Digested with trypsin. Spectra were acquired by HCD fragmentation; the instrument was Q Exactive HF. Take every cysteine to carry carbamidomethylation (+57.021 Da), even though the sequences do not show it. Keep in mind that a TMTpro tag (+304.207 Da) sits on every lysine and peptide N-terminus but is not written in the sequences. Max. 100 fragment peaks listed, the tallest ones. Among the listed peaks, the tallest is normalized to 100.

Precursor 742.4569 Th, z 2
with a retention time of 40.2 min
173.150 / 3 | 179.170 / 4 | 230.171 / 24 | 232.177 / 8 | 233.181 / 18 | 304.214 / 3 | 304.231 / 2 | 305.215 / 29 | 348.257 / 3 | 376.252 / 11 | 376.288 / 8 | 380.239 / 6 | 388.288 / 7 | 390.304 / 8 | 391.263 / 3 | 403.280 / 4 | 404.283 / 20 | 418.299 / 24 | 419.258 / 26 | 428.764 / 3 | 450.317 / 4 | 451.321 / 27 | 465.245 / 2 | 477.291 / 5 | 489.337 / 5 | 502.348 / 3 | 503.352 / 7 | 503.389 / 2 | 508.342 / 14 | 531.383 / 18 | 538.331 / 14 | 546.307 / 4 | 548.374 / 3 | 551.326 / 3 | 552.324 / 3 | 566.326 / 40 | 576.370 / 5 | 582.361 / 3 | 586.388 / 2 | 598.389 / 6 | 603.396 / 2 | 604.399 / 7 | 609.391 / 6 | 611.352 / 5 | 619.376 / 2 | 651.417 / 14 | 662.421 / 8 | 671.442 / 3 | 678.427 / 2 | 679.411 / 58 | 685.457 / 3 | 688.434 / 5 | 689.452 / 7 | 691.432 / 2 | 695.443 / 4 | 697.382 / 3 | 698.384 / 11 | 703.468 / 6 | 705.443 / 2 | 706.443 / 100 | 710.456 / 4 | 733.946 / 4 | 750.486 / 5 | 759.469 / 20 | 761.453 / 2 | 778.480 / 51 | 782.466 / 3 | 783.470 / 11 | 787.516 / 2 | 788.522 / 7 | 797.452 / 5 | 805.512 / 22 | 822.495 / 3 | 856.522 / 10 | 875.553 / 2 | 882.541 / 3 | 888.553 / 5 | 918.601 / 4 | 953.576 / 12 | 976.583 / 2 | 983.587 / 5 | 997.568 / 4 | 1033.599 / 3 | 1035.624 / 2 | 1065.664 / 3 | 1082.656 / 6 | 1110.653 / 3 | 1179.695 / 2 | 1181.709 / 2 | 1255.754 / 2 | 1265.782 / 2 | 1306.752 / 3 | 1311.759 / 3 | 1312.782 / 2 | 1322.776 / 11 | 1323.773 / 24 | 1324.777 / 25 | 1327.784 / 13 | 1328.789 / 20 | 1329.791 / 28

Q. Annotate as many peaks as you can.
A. 451.321 = y1+ +K, 508.342 = y2+ +G, 609.391 = y3+ +T, 706.443 = y4+ +P, 805.512 = y5+ +V, 918.601 = y6+ +I, 1065.664 = y7+ +F, 419.258 = b1+ +N, 566.326 = b2+ +F, 679.411 = b3+ +I, 778.480 = b4+ +V, 976.583 = b6+ +PT, 1033.599 = b7+ +G, 688.434 = y4-H2O+, 761.453 = b4-NH3+, 391.263 = a1+, 538.331 = a2+, 651.417 = a3+, 750.486 = a4+, 733.946 = p-NH3++, 305.215 = cleaved tag

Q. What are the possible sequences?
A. NFIVPTGK
Estimated confidence: fairly high
Runners-up: nothing close